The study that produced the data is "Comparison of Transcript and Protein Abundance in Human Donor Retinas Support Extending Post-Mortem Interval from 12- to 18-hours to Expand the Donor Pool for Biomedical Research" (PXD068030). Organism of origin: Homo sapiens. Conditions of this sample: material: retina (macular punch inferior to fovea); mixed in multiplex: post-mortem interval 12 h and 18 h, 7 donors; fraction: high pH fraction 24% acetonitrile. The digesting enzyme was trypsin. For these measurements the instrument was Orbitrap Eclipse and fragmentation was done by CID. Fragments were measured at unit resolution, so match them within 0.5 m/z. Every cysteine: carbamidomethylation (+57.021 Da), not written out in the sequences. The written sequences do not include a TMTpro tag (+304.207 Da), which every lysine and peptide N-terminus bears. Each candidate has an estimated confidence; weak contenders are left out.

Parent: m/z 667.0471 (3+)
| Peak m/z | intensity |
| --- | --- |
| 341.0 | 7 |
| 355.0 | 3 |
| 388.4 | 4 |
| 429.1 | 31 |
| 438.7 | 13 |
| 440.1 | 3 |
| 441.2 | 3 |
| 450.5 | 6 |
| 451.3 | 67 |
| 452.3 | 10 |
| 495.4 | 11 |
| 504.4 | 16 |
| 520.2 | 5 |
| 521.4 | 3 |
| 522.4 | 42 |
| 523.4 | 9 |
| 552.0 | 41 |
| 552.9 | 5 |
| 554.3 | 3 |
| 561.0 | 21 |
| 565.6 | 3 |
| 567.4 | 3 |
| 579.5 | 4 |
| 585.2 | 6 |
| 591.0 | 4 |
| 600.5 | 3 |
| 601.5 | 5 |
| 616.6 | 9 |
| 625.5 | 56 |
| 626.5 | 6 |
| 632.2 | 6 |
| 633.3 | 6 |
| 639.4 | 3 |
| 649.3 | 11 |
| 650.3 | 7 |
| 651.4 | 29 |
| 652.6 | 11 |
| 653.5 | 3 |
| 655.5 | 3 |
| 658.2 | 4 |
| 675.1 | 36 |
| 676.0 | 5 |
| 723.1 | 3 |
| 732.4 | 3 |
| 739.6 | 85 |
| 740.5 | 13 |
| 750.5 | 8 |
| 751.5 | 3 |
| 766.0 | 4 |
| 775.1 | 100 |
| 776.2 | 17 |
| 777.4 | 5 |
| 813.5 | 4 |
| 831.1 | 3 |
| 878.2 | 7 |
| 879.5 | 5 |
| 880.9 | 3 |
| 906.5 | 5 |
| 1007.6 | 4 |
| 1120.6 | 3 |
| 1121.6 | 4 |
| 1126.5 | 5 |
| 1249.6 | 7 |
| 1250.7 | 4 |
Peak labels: 451.3 y1; 452.3 y1 M+1; 495.4 b6-H2O++; 504.4 b6++; 522.4 y2; 523.4 y2 M+1; 552.0 b7-H2O++; 561.0 b7++; 616.6 b8-H2O++; 625.5 b8++; 651.4 y3; 652.6 y3 M+1; 675.1 b9++; 732.4 y4-H2O; 739.6 b10++; 750.5 y4; 751.5 y4 M+1; 775.1 b11++; 879.5 y5; 906.5 b5; 1007.6 b6; 1120.6 b7; 1249.6 b8; 1250.7 b8 M+1
Best match: DLPFETLEVEAK (0.99)
Chemical formula: C79[13C]14H149N15[15N]4O28
Calculated mass: 1998.1171 Da
Error: +1.2 ppm
Share of listed intensity explained: 71%
Bonds covered: 7 of 11
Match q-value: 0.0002
Protein match: Large ribosomal subunit protein mL39 (MRPL39, Q9NYK5)
Species: Homo sapiens
Observed mass: 1998.119 Da